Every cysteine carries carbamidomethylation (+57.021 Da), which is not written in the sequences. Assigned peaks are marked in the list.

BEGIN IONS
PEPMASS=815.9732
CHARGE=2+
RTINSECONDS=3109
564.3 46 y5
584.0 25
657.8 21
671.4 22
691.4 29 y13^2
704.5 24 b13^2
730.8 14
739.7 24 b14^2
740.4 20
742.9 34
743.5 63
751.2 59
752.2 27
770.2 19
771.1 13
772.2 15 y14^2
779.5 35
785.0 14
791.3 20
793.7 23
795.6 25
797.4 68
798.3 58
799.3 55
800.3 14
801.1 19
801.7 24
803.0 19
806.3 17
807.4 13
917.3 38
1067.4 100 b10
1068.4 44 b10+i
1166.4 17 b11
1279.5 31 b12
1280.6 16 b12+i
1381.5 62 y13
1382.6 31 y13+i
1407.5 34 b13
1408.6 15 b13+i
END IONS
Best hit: SR(+6)PPPINSPDVLQAK(+6) (confidence 0.98)
Elemental formula: C59[13C]12H119N21O22 | Calculated monoisotopic mass: 1629.9241 Da | Precursor error: +4.7 ppm | Backbone bonds with an ion: 7 of 14 | Protein match: Protein mono-ADP-ribosyltransferase PARP3 (Parp3, Q3ULW8) | Location: 267-281 | Taxon: Mus musculus | Measured neutral mass: 1629.932 Da | Order not shown by the fragments: P3-D10

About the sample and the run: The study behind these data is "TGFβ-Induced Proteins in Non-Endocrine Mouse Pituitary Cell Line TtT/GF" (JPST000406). The biological source of the sample is Mus musculus. Conditions of this sample: strain: TtT/GF; material: cultured cells; silac mix: vehicle (light) and SB431542 TGFβ receptor I inhibitor (heavy); fraction: fraction 19. Protease used: trypsin. Instrument for these spectra: LTQ Orbitrap. Low-resolution MS/MS; allow 0.5 m/z on fragment masses.